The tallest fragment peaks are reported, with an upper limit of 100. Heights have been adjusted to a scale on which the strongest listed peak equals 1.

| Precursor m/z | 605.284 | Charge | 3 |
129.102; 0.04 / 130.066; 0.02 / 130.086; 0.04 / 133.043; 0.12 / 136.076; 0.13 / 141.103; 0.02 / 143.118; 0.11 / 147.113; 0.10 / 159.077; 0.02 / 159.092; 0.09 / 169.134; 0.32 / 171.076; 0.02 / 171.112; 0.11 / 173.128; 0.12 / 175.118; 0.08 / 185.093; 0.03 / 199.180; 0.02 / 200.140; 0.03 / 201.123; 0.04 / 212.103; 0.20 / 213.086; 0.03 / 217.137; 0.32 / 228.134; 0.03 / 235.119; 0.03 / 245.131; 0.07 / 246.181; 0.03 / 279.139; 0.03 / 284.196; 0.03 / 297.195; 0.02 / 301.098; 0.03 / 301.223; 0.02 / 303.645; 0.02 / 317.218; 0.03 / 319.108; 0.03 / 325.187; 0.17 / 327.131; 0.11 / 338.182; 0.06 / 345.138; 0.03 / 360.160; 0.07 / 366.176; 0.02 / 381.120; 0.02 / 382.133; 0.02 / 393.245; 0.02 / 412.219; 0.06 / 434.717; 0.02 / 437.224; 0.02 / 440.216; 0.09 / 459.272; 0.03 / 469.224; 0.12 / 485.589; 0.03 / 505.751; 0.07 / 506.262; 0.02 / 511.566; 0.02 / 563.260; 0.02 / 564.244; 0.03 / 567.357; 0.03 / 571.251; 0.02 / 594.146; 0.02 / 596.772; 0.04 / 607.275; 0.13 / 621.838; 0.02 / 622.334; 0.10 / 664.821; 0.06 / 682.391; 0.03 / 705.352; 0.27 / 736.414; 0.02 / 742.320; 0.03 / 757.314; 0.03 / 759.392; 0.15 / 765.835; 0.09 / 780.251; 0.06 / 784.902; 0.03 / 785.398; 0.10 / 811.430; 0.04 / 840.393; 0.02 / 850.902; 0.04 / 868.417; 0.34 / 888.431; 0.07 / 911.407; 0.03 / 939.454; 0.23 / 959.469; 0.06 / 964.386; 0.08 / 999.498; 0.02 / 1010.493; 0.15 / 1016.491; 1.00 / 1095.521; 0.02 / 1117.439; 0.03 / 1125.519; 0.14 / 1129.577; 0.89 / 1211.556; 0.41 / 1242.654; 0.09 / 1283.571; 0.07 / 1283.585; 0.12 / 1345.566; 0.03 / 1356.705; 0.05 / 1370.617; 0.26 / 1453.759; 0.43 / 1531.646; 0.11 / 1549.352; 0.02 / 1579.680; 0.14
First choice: IGLC[+57.0215]SASDAAYVHMYR - 99%
PTMs: carbamidomethylation on C4
Elemental formula: C78H120N22O24S2
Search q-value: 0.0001
Protein match: Pulmonary surfactant-associated protein B (LOC113497828, A0A7E5VYH6)
Taxon: Trichoplusia ni
Annotation:
- 133.043: immonium C(cam)
- 136.076: immonium Y
- 143.118: a2
- 171.112: b2
- 175.118: y1
- 235.119: y3²⁺
- 284.196: b3
- 301.098: int. C[+57.0215]SA-H2O
- 303.645: y4²⁺
- 319.108: int. C[+57.0215]SA
- 338.182: y2
- 345.138: int. ASDA
- 434.717: y6²⁺
- 469.224: y3
- 505.751: y8²⁺
- 563.260: y9²⁺
- 705.352: y5
- 757.314: y13-NH3²⁺
- 765.835: y13²⁺
- 868.417: y6
- 939.454: y7
- 1010.493: y8
- 1125.519: y9
- 1283.585: y11
- 1370.617: y12

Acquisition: The study covers Spodoptera frugiperda and Trichoplusia ni. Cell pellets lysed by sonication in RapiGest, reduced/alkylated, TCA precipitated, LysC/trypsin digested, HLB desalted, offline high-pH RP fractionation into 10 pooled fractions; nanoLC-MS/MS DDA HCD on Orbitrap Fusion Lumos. Recorded for this sample: strain: High Five; material: cells; extract: tryptic peptides, high pH reversed-phase prefractionated; method: MaxQuant Andromeda peak list, HCD FTMS. The digesting enzyme was trypsin. Fragment m/z values are singly charged equivalents where a charge could be assigned, and as recorded otherwise.